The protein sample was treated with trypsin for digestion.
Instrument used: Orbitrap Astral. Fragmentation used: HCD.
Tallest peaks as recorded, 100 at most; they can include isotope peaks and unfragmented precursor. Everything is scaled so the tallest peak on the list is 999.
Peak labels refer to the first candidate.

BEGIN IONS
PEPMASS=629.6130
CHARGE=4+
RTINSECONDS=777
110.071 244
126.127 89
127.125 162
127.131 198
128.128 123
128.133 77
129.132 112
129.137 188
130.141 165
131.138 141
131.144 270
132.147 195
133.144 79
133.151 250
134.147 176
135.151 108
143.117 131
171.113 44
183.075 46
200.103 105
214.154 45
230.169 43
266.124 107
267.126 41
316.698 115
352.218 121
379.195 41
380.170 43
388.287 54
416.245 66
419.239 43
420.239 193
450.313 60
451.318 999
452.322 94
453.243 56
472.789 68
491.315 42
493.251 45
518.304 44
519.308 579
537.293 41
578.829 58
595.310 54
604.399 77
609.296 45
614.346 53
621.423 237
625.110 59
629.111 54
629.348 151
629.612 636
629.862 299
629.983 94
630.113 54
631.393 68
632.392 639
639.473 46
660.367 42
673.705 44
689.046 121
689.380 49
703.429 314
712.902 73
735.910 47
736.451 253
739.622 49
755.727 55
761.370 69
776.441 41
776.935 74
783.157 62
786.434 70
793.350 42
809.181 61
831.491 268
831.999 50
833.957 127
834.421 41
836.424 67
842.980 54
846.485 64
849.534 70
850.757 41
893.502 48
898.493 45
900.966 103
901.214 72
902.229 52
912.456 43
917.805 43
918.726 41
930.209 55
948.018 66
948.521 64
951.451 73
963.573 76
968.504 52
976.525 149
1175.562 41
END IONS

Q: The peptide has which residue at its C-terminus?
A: Lysine, written K.

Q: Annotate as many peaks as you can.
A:
y1	451.318
b3	632.392
p^4	629.612
b2	519.308
b4	703.429
p^4 isotope	629.862
reporter	131.144
b5	831.491
y4	736.451
reporter	133.151
imm H	110.071
y3	621.423
reporter	127.131
reporter	132.147
b1	420.239
reporter	129.137
reporter	134.147
reporter	130.141
reporter	127.125
b15^2	976.525
reporter	131.138
GL-CO internal	143.117
b12^2	833.957
reporter	128.128
reporter	129.132
reporter	135.151
HQ internal	266.124
AQ internal	200.103
y1 isotope	452.322
reporter	126.127
reporter	133.144
reporter	128.133
a3	604.399
y6	963.573
b11^2	776.935
b10^2	712.902
y11^2	786.434
y5	849.534
b14^2	948.018
b14^2 isotope	948.521
p-H2O^4	625.110
p^4 2nd isotope	630.113
y12^2	842.980
y10^2	735.910
LHQN internal	493.251
y13-NH3^2	898.493
GL internal	171.113
HQN internal	380.170
a2	491.315
HQ internal isotope	267.126

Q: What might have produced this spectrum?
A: (+304.21)-DVLAQITELHQNLDGLK(+304.21) - secure